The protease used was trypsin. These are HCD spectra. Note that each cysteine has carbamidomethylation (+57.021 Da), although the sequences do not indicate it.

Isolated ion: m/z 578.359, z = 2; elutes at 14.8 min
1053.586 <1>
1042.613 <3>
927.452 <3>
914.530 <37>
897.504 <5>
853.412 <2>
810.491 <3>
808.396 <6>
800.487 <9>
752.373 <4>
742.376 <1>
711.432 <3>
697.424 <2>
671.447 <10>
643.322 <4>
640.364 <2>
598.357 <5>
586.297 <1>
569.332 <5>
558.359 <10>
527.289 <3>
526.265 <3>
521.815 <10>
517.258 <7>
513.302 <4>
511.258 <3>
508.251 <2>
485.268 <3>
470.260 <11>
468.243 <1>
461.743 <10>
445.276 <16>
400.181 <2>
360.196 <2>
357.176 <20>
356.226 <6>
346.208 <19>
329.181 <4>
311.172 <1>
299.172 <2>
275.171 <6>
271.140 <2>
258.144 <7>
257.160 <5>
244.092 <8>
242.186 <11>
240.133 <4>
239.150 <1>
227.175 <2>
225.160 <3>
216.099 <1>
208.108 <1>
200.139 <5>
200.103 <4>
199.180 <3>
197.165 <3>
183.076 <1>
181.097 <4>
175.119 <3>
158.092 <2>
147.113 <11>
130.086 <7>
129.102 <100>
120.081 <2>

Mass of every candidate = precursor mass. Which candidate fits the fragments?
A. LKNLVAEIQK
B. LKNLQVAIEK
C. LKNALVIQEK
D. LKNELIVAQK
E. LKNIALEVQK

Selected: D, LKNELIVAQK. Matched b and y ions by option: 8 for A, 7 for B, 7 for C, 15 for D and 8 for E.

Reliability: confident
Fragment matches:
129.102 → y1-H2O
130.086 → y1-NH3
147.113 → y1
199.180 → int(LI-CO)
200.103 → int(AQ)
216.099 → int(NE-CO)
225.160 → b2-NH3
227.175 → int(LI)
242.186 → b2
244.092 → int(NE)
257.160 → y2-H2O
258.144 → y2-NH3
275.171 → y2
299.172 → int(VAQ)
329.181 → y3-NH3
346.208 → y3
356.226 → b3
357.176 → int(NEL)
445.276 → y4
468.243 → b4-NH3
470.260 → int(NELI)
485.268 → b4
513.302 → y9-NH3 2+
521.815 → y9 2+
558.359 → y5
598.357 → b5
671.447 → y6
711.432 → b6
800.487 → y7
897.504 → y8-NH3
914.530 → y8
1042.613 → y9